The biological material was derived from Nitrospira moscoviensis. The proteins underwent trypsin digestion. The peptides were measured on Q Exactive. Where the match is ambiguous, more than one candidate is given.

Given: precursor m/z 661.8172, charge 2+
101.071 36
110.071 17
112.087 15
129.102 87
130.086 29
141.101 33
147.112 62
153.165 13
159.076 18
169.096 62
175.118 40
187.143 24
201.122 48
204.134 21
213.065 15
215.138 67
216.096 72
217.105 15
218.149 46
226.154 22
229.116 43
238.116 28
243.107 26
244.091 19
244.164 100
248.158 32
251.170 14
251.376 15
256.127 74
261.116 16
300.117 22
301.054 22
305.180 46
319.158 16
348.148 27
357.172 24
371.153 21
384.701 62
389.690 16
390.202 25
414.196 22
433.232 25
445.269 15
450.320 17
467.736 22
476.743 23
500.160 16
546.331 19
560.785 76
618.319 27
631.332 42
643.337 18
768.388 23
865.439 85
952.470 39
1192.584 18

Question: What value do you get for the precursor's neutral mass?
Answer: Result 1321.620 Da; calc: (m/z − 1.00728) × 2.

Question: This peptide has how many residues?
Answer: Residues: 13.

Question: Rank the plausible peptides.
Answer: SDPASPHGEVQAK
Probability: 99%
Competing matches: n/a

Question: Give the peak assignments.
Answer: 147.112 = y1 +K; 218.149 = y2 +A; 445.269 = y4 +VQ; 631.332 = y6 +GE; 768.388 = y7 +H; 384.701 = y7²⁺; 865.439 = y8 +P; 433.232 = y8²⁺; 952.470 = y9 +S; 476.743 = y9²⁺; 560.785 = y11²⁺ +PA; 300.117 = b3 +SDP; 371.153 = b4 +A; 129.102 = y1-H2O; 130.086 = y1-NH3; 201.122 = y2-NH3; 467.736 = y9-H2O²⁺; 238.116 = internal PAS-H2O; 256.127 = internal PAS; 357.172 = internal EVQ; 414.196 = internal GEVQ; 101.071 = imm. Q; 110.071 = imm. H

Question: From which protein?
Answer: AMP-dependent synthetase and ligase (NITMOv2_2743, A0A0K2GDX8), residues 384 to 396.

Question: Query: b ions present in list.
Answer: b3 and b4.

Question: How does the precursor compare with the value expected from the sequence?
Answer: The computed m/z is 661.8204; the error is therefore -4.8 ppm.

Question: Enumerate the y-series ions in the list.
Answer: y1, y2, y4, y6, y7, y8, y9 and y11.